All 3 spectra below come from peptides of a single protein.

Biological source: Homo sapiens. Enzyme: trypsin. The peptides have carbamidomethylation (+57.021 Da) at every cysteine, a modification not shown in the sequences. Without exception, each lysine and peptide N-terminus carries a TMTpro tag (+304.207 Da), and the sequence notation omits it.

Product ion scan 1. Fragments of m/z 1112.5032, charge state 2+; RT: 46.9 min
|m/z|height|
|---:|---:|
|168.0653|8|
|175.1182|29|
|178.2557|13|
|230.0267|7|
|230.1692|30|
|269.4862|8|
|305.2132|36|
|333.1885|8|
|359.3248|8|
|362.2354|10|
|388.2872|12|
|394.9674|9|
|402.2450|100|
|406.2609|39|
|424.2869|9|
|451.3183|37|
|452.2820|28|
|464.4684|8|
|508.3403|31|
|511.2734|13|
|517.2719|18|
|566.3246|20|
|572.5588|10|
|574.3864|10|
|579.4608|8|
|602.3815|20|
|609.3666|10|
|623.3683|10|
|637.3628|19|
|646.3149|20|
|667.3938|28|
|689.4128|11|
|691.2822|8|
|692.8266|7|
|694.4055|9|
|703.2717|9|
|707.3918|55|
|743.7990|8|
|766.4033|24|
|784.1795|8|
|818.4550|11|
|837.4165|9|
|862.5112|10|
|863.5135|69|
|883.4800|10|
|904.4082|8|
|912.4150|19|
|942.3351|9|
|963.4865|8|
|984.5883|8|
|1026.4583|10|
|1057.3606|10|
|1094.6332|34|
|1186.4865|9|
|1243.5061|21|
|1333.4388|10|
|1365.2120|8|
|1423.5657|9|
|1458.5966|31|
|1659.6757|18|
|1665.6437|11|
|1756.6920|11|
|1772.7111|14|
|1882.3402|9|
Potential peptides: {"FNAESQGCNHEEDAGVR": 0.99}
Identified fragments:
m/z 175.1182: y(1)
m/z 305.2132: intact tag
m/z 402.2450: y(4)
m/z 424.2869: a(1)
m/z 452.2820: b(1)
m/z 517.2719: y(5)
m/z 566.3246: b(2)
m/z 609.3666: a(3)
m/z 637.3628: b(3)
m/z 646.3149: y(6)
m/z 766.4033: b(4)
m/z 912.4150: y(8)
m/z 963.4865: b(6)-H2O
m/z 1026.4583: y(9)
m/z 1186.4865: y(10)
m/z 1243.5061: y(11)
m/z 1458.5966: y(13)
m/z 1772.7111: y(16)

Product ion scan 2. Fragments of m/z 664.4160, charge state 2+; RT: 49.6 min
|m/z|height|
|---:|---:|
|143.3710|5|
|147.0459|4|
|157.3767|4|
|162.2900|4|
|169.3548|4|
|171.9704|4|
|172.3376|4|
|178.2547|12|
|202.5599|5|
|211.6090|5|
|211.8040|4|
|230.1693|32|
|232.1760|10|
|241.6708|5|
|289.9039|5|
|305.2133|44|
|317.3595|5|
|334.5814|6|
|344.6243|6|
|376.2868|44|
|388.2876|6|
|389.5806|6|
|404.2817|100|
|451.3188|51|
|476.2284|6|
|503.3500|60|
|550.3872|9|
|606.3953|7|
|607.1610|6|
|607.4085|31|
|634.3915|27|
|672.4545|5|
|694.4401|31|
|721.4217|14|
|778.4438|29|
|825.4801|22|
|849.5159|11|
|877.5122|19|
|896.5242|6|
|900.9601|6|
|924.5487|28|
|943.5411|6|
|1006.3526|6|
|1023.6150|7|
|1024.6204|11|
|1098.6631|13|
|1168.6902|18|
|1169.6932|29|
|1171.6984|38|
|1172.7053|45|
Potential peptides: {"VVMSGVK": 0.99}
Identified fragments:
m/z 305.2133: intact tag
m/z 376.2868: a(1)
m/z 404.2817: b(1)
m/z 451.3188: y(1)
m/z 503.3500: b(2)
m/z 550.3872: y(2)
m/z 606.3953: a(3)
m/z 607.4085: y(3)
m/z 634.3915: b(3)
m/z 694.4401: y(4)
m/z 721.4217: b(4)
m/z 778.4438: b(5)
m/z 825.4801: y(5)
m/z 849.5159: a(6)
m/z 877.5122: b(6)
m/z 924.5487: y(6)

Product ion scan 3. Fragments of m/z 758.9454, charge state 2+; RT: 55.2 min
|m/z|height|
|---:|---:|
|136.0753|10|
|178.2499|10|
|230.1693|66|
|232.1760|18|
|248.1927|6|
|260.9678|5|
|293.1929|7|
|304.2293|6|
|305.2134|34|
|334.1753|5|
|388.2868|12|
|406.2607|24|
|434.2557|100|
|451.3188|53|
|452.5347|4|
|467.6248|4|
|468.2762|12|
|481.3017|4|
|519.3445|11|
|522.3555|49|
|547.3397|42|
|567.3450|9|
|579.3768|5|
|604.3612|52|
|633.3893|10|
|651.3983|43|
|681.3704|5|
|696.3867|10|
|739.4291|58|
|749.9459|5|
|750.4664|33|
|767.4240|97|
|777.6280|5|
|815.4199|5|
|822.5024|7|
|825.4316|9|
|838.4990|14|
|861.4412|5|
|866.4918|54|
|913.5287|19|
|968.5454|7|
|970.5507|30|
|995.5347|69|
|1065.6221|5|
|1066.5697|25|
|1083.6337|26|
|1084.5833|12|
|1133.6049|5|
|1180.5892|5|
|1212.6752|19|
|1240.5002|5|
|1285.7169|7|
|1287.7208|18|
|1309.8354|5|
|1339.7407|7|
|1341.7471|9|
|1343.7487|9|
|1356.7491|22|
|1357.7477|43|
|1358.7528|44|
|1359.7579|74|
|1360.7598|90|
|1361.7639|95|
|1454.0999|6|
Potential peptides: {"ELGYVEAK": 0.99}
Identified fragments:
m/z 136.0753: imm Y
m/z 305.2134: intact tag
m/z 334.1753: internal-LGY
m/z 406.2607: a(1)
m/z 434.2557: b(1)
m/z 451.3188: y(1)
m/z 519.3445: a(2)
m/z 522.3555: y(2)
m/z 547.3397: b(2)
m/z 604.3612: b(3)
m/z 633.3893: y(3)-H2O
m/z 651.3983: y(3)
m/z 739.4291: a(4)
m/z 749.9459: precursor-H2O(2+)
m/z 750.4664: y(4)
m/z 767.4240: b(4)
m/z 838.4990: a(5)
m/z 866.4918: b(5)
m/z 913.5287: y(5)
m/z 970.5507: y(6)
m/z 995.5347: b(6)
m/z 1065.6221: y(7)-H2O
m/z 1066.5697: b(7)
m/z 1083.6337: y(7)

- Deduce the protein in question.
  Lysyl oxidase homolog 2 (LOXL2, Q9Y4K0).

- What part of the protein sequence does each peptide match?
  ELGYVEAK (99-106), FNAESQGCNHEEDAGVR (407-423), VVMSGVK (504-510).

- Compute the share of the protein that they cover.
  Out of 774 residues, 32; that is 4%.